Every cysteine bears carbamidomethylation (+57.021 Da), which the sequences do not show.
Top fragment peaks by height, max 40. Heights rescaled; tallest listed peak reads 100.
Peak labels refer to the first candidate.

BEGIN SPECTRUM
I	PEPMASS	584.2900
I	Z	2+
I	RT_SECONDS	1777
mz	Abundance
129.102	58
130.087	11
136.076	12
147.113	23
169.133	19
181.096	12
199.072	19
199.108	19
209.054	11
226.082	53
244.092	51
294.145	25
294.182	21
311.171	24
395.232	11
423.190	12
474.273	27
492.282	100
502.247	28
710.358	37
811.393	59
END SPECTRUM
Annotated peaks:
129.102: y(1)-H2O+
130.087: y(1)-NH3+
147.113: y(1)+
181.096: internal PT-H2O
199.108: internal PT
226.082: b(2)-H2O+
244.092: b(2)+
294.182: y(2)+
395.232: y(3)+
474.273: y(4)-H2O+
492.282: y(4)+
710.358: y(6)+
811.393: y(7)+
First choice: ENITSMPTFK
Assignment confidence: almost certain
Modified residues: none
Elemental formula: C51H82N12O17S
Intensity explained: 76%
Bond coverage: 7 of 9
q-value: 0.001

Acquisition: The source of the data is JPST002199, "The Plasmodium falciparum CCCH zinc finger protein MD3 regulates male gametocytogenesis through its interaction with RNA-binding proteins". Conditions of this sample: organism: Plasmodium falciparum. Proteolytic enzyme: trypsin. Fragmented using HCD.